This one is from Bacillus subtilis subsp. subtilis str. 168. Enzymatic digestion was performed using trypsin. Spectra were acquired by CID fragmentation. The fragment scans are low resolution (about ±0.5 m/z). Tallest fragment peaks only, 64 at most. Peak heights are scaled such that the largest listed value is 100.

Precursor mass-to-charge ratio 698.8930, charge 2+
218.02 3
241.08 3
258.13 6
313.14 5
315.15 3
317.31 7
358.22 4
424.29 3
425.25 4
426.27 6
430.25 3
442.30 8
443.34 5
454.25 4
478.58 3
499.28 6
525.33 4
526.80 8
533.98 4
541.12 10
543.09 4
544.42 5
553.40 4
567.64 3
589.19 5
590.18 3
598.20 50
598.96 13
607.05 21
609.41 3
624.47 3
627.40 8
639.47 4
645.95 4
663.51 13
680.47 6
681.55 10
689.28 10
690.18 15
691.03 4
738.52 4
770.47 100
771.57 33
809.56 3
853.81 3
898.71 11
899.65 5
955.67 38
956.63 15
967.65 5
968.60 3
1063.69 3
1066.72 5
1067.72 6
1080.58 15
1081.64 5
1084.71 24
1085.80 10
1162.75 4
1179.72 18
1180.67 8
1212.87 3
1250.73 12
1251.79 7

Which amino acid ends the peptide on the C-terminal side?
Lysine (K).

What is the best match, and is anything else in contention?
#1 ALQEGKPENIVAK (0.99)

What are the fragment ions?
- 770.47: y7
- 598.20: y11-H2O++
- 955.67: y9
- 771.57: y7 isotope
- 1084.71: y10
- 607.05: y11++
- 1179.72: b11
- 1080.58: b10
- 690.18: prec-H2O++
- 956.63: y9 isotope
- 663.51: y12++
- 1250.73: b12
- 898.71: y8
- 541.12: b10++
- 1085.80: y10 isotope
- 1180.67: b11 isotope
- 442.30: b4
- 627.40: b6
- 1251.79: b12 isotope
- 317.31: y3
- 1067.72: y10-NH3
- 499.28: b5
- 313.14: b3
- 1066.72: y10-H2O
- 899.65: y8 isotope
- 967.65: b9
- 1081.64: b10 isotope
- 544.42: y5
- 425.25: b4-NH3
- 1162.75: b11-NH3
- 609.41: b6-H2O
- 424.29: b4-H2O
- 1063.69: b10-NH3
- 968.60: b9 isotope
- 430.25: y4
- 1212.87: y11

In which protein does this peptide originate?
Elongation factor Ts (tsf, P80700), residues 213 to 225.

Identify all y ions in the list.
y3, y4, y5, y7, y8, y9, y10, y11 and y12.

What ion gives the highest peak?
The m/z 770.47 peak is y7, meaning the last 7 residues (PENIVAK), charge 1+.

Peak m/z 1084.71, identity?
The annotation at m/z 1084.71 is y10, which stands for the last 10 residues (EGKPENIVAK), charge 1+.